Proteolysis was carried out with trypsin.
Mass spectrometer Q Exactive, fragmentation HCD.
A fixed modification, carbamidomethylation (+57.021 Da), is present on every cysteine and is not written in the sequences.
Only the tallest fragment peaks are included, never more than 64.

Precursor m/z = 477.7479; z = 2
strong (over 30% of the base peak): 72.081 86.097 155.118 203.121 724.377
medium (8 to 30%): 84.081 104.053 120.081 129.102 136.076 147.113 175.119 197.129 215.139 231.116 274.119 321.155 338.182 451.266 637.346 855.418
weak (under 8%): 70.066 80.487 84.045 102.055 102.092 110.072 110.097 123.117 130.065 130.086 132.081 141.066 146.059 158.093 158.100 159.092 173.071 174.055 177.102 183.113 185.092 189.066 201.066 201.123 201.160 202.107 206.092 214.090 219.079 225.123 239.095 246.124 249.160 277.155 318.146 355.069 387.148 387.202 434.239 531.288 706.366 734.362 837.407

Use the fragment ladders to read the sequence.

The precursor appears at m/z 477.7479 with charge 2+; its neutral mass is 953.481 Da.

y-ion series, C-terminus onward, starting at 19.018 (water plus a proton):
y1 175.119: +156.101 = R
y2 338.182: +163.063 = Y
y3 451.266: +113.084 = L/I
y4 637.346: +186.080 = W
y5 724.377: +87.031 = S
y6 855.418: +131.041 = M
Beyond the last y ion, up to the whole peptide (MH+): 99.07 = V

The b series is read from the N-terminus and starts from a proton (1.007):
b2 231.116: +230.109 = a gap (could be E + T, or M + V, in either order)
b3 318.146: +87.030 = S

Match: VMSWLYR, calculated mass 953.479 Da. Telling L from I takes more than these masses.

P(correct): 0.99
Identified fragments:
175.119 y1 +R
338.182 y2 +Y
451.266 y3 +L
637.346 y4 +W
724.377 y5 +S
855.418 y6 +M
231.116 b2 +VM
318.146 b3 +S
158.093 y1-17
321.155 y2-17
434.239 y3-17
706.366 y5-18
837.407 y6-18
203.121 a2
219.079 int(MS)
246.124 int(SW-28)
249.160 int(LY-28)
274.119 int(SW)
277.155 int(LY)
387.202 int(SWL)
72.081 imm V
86.097 imm L/I
104.053 imm M
136.076 imm Y
159.092 imm W